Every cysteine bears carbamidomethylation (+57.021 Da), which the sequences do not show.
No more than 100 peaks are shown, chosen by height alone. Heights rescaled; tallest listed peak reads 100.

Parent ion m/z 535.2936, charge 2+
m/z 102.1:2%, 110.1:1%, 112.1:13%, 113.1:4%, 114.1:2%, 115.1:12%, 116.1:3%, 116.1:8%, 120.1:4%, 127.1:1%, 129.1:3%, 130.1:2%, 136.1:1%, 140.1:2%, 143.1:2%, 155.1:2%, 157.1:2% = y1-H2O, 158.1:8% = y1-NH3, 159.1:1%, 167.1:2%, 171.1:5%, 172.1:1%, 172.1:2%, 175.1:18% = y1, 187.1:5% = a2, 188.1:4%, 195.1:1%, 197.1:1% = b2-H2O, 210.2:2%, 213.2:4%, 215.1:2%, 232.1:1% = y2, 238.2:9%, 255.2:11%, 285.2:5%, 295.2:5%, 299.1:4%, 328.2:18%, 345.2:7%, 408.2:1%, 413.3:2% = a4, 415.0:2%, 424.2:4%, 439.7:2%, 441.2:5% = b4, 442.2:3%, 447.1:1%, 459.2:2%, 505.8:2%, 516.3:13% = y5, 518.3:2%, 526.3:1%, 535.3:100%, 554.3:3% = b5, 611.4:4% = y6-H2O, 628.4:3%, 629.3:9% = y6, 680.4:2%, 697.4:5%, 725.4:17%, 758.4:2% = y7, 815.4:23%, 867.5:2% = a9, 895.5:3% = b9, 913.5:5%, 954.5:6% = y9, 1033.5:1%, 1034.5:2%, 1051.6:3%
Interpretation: DVPELRAGGR 99%
Calculated monoisotopic mass: 1068.5676 Da | Precursor mass error: +4.7 ppm | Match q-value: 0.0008 | From protein: Dual specificity mitogen-activated protein kinase kinase 2 (MAP2K2, A0A9L0SF07) | Residues: 421-430

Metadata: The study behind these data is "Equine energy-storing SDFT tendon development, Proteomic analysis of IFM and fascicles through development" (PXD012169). Taxonomy: Equus caballus. Experimental condition: material: superficial digital flexor tendon interfascicular matrix; time: 0-1 month. Peptides were produced with trypsin as the protease. Instrument of acquisition: Q Exactive. Fragment tolerance: 0.5 m/z.